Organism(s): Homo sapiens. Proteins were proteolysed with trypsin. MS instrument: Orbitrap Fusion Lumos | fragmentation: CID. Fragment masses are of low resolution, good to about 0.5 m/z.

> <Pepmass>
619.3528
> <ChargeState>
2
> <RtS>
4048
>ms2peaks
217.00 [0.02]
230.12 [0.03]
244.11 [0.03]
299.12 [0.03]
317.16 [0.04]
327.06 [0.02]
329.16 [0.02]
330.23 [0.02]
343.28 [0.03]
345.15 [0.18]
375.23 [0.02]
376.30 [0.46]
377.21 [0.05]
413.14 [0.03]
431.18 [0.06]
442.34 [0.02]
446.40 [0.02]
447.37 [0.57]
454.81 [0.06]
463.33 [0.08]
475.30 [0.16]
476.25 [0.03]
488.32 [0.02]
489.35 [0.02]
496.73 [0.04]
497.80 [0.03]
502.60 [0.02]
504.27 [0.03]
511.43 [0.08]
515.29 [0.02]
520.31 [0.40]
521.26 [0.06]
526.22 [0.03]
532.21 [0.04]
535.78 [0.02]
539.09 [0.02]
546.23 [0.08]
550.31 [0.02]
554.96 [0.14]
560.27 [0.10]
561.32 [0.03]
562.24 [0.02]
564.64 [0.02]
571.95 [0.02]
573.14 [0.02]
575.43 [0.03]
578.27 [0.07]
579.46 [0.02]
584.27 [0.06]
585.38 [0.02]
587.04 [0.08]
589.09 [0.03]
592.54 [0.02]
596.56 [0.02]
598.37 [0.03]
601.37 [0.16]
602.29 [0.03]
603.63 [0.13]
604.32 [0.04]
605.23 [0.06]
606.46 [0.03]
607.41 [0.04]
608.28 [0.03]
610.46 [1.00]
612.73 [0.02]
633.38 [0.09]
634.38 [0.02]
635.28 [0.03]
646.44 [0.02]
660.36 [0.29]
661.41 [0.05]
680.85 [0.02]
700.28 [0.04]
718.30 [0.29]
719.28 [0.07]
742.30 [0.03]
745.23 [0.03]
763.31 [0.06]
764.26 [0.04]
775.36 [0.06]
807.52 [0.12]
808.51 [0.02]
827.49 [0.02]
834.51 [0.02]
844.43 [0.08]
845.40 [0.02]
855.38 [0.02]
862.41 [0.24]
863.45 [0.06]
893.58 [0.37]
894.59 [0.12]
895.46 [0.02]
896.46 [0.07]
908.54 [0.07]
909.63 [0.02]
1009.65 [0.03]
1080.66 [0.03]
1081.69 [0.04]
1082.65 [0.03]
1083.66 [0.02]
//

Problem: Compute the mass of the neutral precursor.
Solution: It comes to 1236.691 Da, via (m/z − 1.00728) × 2.

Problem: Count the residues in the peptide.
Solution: A total of 9 residues.

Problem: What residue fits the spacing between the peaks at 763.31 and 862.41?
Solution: The separation is 99.10, consistent with valine (V) at residue mass 99.07.

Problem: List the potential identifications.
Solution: SEITFGQVK[TMT6plex] 99%

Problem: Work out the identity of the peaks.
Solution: 217.00 -> b2, 376.30 -> y1, 377.21 -> y1 isotope, 413.14 -> b4-18, 431.18 -> b4, 475.30 -> y2, 476.25 -> y2 isotope, 560.27 -> b5-18, 561.32 -> b5-18 isotope, 578.27 -> b5, 579.46 -> b5 isotope, 610.46 -> prec-18^2+, 635.28 -> b6, 660.36 -> y4, 661.41 -> y4 isotope, 763.31 -> b7, 764.26 -> b7 isotope, 807.52 -> y5, 808.51 -> y5 isotope, 844.43 -> b8-18, 862.41 -> b8, 863.45 -> b8 isotope, 908.54 -> y6, 909.63 -> y6 isotope